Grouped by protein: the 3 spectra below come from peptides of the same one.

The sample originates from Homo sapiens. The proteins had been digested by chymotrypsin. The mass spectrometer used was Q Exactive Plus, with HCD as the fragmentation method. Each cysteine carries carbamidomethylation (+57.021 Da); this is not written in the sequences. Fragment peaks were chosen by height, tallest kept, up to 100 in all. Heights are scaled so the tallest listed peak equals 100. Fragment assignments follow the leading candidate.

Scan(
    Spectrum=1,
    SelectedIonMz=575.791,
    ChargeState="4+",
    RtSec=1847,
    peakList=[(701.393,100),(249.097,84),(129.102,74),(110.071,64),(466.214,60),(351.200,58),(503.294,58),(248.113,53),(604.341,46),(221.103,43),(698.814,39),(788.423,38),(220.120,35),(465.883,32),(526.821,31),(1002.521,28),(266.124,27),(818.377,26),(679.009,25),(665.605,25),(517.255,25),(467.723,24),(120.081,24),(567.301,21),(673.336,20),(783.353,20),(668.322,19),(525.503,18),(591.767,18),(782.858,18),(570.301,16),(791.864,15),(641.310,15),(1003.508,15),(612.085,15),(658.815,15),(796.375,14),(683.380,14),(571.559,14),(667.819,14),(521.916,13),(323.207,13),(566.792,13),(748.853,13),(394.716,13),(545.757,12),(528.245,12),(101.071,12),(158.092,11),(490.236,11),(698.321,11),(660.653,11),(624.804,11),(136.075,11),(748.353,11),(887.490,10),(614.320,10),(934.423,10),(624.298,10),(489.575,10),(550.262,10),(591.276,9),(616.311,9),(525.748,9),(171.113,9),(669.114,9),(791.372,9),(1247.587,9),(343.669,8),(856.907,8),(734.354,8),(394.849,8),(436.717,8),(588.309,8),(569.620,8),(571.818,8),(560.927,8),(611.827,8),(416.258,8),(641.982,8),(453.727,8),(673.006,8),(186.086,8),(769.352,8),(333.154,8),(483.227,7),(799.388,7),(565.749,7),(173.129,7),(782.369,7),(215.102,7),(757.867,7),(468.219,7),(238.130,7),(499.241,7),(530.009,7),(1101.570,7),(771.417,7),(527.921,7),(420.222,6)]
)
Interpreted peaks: 701.393 is y6, 249.097 is b2-NH3, 110.071 is immonium H, 351.200 is y6 2+, 503.294 is y4, 248.113 is b2-H2O, 604.341 is y5, 698.814 is b13-NH3 2+, 788.423 is y7, 1002.521 is y9, 266.124 is b2, 679.009 is y19 3+, 467.723 is b9 2+, 591.767 is b11-NH3 2+, 570.301 is internal PTSQR, 791.864 is b15-NH3 2+, 641.310 is b12-NH3 2+, 683.380 is y6-H2O, 323.207 is internal PPK, 748.853 is b14-NH3 2+ M+1, 394.716 is y7 2+, 101.071 is a1, 158.092 is internal GQ-CO, 698.321 is b13-H2O 2+, 748.353 is b14-NH3 2+, 887.490 is y8, 614.320 is y17 3+, 934.423 is b9, 591.276 is b11-H2O 2+, 791.372 is b15-H2O 2+, 343.669 is b6-NH3 2+, 856.907 is y16 2+, 416.258 is y3, 186.086 is internal GQ, 799.388 is y15 2+, 215.102 is internal VD, 238.130 is a2, 1101.570 is y10
Candidates, best first:
  QHPPKDSSGQHVDVSPTSQRL - 0.99

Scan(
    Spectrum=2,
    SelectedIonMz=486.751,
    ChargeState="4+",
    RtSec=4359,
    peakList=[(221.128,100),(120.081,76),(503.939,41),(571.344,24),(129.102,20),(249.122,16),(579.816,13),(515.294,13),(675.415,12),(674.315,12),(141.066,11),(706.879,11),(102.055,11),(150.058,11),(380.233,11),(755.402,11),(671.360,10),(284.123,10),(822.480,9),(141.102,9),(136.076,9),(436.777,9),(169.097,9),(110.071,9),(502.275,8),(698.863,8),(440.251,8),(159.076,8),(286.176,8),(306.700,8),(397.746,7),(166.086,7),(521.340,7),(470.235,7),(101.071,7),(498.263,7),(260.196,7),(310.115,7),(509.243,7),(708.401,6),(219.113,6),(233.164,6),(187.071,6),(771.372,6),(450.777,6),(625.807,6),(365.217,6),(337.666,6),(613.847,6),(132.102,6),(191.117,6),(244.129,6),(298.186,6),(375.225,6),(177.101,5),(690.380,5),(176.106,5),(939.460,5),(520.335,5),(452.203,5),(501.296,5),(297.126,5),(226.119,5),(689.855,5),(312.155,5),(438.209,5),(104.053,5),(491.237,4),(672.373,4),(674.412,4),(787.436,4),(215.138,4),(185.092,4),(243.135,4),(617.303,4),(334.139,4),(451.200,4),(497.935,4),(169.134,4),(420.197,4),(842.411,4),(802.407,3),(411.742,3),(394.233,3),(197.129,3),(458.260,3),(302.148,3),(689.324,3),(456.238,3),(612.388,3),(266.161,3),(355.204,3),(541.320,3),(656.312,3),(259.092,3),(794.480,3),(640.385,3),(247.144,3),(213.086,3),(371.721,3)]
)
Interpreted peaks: 221.128 is a2, 120.081 is immonium F, 503.939 is y13 3+, 571.344 is y5, 249.122 is b2, 706.879 is y12 2+, 755.402 is y13 2+, 671.360 is y11 2+, 284.123 is internal ADP, 141.102 is internal PA-CO, 136.076 is immonium Y, 169.097 is internal PA, 110.071 is immonium H, 440.251 is internal PVDK, 159.076 is internal AD-CO, 286.176 is y5 2+, 260.196 is y2, 708.401 is y6, 219.113 is internal FA, 187.071 is internal AD, 613.847 is y10 2+, 132.102 is y1, 191.117 is internal FA-CO, 244.129 is internal DK, 375.225 is y3, 312.155 is internal PVD, 185.092 is internal DP-CO, 334.139 is internal FAD, 169.134 is internal PV-CO, 197.129 is internal PV, 302.148 is b3-H2O, 689.324 is internal PADYNK, 213.086 is internal DP
Candidates, best first:
  TFADPADYNKIHPVDKL - 0.99

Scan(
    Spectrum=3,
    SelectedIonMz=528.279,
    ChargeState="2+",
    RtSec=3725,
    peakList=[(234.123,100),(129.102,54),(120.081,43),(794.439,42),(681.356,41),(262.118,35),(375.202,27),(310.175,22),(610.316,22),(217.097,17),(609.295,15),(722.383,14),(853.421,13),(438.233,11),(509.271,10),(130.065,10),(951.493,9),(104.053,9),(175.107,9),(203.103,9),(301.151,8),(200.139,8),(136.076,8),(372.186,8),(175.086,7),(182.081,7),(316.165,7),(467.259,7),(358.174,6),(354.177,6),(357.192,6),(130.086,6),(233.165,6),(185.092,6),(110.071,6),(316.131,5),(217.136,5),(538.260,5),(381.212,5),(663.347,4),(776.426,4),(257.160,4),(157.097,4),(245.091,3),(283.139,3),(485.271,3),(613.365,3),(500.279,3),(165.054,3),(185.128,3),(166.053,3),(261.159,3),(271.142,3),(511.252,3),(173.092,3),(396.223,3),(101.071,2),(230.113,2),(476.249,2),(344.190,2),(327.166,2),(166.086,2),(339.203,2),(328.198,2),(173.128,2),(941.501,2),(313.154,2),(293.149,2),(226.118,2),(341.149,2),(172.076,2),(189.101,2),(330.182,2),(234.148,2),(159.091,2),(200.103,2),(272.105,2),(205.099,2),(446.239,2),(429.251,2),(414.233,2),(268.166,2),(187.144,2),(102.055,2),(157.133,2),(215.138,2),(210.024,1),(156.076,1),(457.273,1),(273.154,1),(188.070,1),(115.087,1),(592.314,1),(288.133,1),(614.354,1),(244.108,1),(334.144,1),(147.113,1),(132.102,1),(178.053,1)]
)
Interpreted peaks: 234.123 is a2, 120.081 is immonium F, 794.439 is y8, 681.356 is y7, 262.118 is b2, 375.202 is b3, 310.175 is y2, 610.316 is y6, 438.233 is y4, 509.271 is y5, 301.151 is internal ATAG, 200.139 is internal AK, 136.076 is immonium Y, 182.081 is y1, 358.174 is b3-NH3, 357.192 is b3-H2O, 233.165 is internal FL-CO, 381.212 is y3, 663.347 is y7-H2O, 776.426 is y8-H2O, 257.160 is internal GAK, 245.091 is b2-NH3, 185.128 is internal LA, 261.159 is internal FL, 173.092 is internal AT, 230.113 is internal TAG, 328.198 is internal AGAK, 941.501 is y9, 293.149 is y2-NH3, 200.103 is internal AGA, 446.239 is b4, 157.133 is internal LA-CO, 244.108 is b2-H2O
Candidates, best first:
  NFLATAGAKY - 0.99

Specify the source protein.
Aconitate hydratase, mitochondrial (ACO2, Q99798).

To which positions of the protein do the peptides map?
NFLATAGAKY (152-161), QHPPKDSSGQHVDVSPTSQRL (545-565), TFADPADYNKIHPVDKL (708-724).

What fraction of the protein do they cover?
Coverage = 48/780 residues = 6%.